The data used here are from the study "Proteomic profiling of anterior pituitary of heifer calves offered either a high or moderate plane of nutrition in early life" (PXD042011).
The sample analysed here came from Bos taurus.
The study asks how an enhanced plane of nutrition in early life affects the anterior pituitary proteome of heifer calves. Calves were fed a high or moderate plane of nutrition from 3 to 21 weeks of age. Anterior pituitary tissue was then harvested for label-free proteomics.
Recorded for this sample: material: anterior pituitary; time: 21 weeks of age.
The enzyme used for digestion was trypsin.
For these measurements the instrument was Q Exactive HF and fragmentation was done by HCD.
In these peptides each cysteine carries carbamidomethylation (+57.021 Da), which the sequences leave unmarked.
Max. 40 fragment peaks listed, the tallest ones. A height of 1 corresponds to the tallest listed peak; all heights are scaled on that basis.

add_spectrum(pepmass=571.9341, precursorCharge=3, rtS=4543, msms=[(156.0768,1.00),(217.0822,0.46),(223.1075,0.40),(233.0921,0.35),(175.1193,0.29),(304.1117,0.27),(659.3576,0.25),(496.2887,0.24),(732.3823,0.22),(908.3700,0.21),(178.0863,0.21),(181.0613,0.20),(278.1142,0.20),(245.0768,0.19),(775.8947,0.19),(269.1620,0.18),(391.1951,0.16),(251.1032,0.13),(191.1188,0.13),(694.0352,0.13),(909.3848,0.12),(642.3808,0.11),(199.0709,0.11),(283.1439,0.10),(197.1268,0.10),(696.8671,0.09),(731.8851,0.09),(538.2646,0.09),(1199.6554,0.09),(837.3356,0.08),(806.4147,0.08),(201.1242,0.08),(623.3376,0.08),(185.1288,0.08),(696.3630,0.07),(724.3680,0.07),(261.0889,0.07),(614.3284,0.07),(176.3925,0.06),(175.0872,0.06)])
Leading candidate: DEDARYSAFYNLLH
Conf.: very strong, 99%
Other candidates: nothing close
Mods: none
Elemental formula: C77H108N20O25
Error: +0.6 ppm
Peptide ends: one end was not made by the enzyme
Peaks accounted for: 156.0768 is y1, 217.0822 is a2, 245.0768 is b2, 269.1620 is y2, 391.1951 is internal-YNL, 496.2887 is y4, 538.2646 is internal-FYNL, 659.3576 is y5, 806.4147 is y6, 837.3356 is b7, 908.3700 is b8